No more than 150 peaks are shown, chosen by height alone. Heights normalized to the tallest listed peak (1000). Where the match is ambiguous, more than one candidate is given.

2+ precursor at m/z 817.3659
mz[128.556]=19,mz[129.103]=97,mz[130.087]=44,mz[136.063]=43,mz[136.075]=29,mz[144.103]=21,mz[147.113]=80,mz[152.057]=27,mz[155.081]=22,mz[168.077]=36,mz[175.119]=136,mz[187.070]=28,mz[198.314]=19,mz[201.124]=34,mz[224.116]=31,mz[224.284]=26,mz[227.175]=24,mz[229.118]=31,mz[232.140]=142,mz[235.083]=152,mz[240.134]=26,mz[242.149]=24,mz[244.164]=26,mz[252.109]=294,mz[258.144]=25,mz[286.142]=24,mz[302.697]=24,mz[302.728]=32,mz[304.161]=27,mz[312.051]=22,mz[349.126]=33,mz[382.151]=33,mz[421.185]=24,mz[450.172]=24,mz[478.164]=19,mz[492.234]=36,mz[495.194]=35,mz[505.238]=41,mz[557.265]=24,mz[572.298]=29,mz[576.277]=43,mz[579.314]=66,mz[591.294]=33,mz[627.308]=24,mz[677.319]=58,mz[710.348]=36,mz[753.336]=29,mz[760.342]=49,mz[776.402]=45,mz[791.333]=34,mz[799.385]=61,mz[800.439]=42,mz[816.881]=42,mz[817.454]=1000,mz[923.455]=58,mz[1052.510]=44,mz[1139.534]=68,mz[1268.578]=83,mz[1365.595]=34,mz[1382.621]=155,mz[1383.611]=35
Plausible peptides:
1) NHNESEFVTAGTDGR [near certain]
Modified residues: none | Chemical formula: C66H100N22O27 | Matched intensity: 39% | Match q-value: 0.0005 | Protein: U3 small nucleolar RNA-associated protein 13 C-terminal domain-containing protein (CELE_Y53C12B.1, O18215) | Protein's organism: Caenorhabditis elegans | Measured neutral mass: 1632.717 Da
Assignments:
| m/z | ion |
|---|---|
| 175.119 | y1 |
| 201.124 | internal VT |
| 224.116 | a2 |
| 232.140 | y2 |
| 235.083 | b2-NH3 |
| 252.109 | b2 |
| 349.126 | b3-NH3 |
| 478.164 | b4-NH3 |
| 495.194 | b4 |
| 505.238 | y5 |
| 576.277 | y6 |
| 677.319 | y7 |
| 760.342 | y14++ |
| 923.455 | y9 |
| 1052.510 | y10 |
| 1139.534 | y11 |
| 1268.578 | y12 |
| 1365.595 | y13-NH3 |
| 1382.621 | y13 |

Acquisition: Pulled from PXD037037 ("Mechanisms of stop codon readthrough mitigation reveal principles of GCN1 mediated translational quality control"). Organisms in this study: Caenorhabditis elegans and Homo sapiens. Digest: trypsin. Instrument and fragmentation method: Q Exactive HF, HCD.